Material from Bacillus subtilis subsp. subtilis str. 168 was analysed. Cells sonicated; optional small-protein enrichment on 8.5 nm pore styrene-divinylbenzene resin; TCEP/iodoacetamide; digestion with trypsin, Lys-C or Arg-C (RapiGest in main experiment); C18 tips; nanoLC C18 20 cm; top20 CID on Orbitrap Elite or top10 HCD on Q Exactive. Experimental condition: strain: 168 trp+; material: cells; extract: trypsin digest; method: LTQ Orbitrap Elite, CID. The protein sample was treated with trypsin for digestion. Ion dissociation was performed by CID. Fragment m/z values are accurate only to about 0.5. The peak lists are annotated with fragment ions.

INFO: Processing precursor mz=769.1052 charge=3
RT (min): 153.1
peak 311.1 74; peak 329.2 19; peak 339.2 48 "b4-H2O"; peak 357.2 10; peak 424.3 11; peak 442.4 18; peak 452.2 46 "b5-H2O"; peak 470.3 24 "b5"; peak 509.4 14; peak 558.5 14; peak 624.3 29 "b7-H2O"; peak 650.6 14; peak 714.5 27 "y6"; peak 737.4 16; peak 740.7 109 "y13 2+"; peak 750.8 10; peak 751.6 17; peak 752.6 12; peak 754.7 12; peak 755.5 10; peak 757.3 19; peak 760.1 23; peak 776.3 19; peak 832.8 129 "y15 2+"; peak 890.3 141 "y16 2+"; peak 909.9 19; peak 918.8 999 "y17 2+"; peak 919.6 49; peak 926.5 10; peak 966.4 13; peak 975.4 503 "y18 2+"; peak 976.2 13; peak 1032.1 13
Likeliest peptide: EGGILGDLAPTLLDLLGVE(cam)KPK - 0.15; EGGILGDLAPTLLDLLGVEK(cam)PK - 0.10; EGGILGDLAPTLLD(cam)LLGVEKPK - 0.10; something unlisted - 0.65
Localization is not certain.